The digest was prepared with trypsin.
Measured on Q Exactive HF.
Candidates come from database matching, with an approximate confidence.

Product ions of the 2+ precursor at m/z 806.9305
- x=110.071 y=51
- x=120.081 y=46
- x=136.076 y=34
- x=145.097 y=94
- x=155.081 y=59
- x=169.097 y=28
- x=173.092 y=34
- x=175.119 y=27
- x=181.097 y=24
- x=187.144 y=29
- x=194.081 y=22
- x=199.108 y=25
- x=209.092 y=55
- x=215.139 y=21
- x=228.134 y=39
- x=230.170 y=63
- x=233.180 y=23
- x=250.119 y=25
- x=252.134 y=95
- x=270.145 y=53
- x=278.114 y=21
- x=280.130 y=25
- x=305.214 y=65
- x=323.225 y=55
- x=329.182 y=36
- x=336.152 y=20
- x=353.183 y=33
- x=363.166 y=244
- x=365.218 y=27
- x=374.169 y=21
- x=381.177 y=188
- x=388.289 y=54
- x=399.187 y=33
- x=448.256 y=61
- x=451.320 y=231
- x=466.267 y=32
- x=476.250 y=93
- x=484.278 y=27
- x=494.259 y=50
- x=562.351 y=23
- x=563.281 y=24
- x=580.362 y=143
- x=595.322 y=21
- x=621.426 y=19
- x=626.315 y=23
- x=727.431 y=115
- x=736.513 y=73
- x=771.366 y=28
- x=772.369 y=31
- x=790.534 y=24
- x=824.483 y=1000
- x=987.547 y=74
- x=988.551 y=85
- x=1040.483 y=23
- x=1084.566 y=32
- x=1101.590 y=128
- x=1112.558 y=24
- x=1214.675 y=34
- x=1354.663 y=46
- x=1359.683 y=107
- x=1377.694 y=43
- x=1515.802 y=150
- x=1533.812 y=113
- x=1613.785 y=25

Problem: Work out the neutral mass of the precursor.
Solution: Take the m/z, subtract 1.00728, multiply what remains by 2, and you get 1611.846 Da.

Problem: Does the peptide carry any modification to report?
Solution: Yes, specifically a TMTpro tag on K11.

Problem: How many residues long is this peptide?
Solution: 11 residues long.

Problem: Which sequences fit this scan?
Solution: EPATINYPFEK[TMTpro] - 99%

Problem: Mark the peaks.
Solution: 120.08: immonium F | 136.08: immonium Y | 145.10: AT-28 internal | 155.08: AT-18 internal | 169.10: PA internal | 173.09: AT internal | 187.14: TI-28 internal | 199.11: a2 | 209.09: b2-18 | 215.14: TI internal | 228.13: IN internal | 250.12: NY-28 internal | 270.15: a3 | 278.11: NY internal | 280.13: b3-18 | 305.21: intact tag | 329.18: TIN internal | 374.17: PFE internal | 381.18: b4-18 | 399.19: b4 | 451.32: y1 | 494.26: b5-18 | 562.35: y2-18 | 580.36: y2 | 626.32: b6 | 727.43: y3 | 771.37: b7-18 | 824.48: y4 | 987.55: y5 | 988.55: y5 isotope | 1084.57: y6-17 | 1101.59: y6 | 1214.68: y7

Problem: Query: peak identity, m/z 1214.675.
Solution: mz=1214.675; ion=y7; description=the last 7 residues (INYPFEK), charge 1+

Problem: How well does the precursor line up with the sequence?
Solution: Calc. m/z 806.9307, error -0.3 ppm.